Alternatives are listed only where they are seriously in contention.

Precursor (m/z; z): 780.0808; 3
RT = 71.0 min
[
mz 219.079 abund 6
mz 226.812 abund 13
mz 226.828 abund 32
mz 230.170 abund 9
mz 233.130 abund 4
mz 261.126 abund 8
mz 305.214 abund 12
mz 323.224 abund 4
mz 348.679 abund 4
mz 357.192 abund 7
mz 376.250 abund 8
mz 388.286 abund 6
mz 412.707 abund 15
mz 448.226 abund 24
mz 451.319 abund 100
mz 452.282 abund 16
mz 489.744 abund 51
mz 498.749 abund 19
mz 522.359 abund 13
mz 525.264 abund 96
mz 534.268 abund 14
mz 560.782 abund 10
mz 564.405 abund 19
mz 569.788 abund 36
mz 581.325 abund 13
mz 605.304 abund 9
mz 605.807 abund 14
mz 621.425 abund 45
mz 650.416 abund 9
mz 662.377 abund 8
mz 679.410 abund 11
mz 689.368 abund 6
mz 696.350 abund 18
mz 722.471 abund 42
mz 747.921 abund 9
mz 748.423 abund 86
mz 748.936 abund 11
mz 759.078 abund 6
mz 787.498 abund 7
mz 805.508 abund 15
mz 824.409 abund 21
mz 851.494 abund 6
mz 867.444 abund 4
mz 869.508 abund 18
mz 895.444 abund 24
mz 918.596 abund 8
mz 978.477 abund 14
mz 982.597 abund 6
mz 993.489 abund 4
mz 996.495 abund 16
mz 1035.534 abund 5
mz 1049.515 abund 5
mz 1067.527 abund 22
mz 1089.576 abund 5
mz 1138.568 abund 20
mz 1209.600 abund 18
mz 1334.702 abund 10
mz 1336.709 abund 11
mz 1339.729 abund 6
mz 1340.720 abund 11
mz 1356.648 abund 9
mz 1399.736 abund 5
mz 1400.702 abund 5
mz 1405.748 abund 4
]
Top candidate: (tmtpro)-FEDQATAAAM(ox)LM(ox)TGIK(tmtpro) (prob. 0.99)
Modifications: a TMTpro tag on the N-terminus, oxidation on M10, oxidation on M12 and a TMTpro tag on K16; Chemical formula: C89[13C]14H170N20[15N]4O32S2; Monoisotopic mass: 2337.2206 Da; Precursor error: +0.0 ppm; Share of listed intensity explained: 43%; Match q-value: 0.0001; Order not fixed by the main ion series: none
Annotated peaks: y1 (451.32); y2 (564.41); y3 (621.43); y4 (722.47); y5 (869.51); y6 (982.60); b1 (452.28); b2 (581.33); b3 (696.35); b4 (824.41); b5 (895.44); b6 (996.50); b7 (1067.53); b8 (1138.57); b9 (1209.60); b10 (1356.65); y5-CH4SO (805.51); y5-H2O (851.49); y6-CH4SO (918.60); b6-H2O (978.48); b7-H2O (1049.52); cleaved tag (305.21)

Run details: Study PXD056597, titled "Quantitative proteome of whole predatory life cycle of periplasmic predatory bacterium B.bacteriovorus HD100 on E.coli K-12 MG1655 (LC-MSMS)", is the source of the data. Species sampled: Bdellovibrio bacteriovorus HD100. Recorded for this sample: strain: HD100 and K-12 MG1655; material: cell pellet; genotype: wild type; medium: Ca/HEPES buffer. Proteins were proteolysed with trypsin. MS used: Orbitrap Fusion Lumos.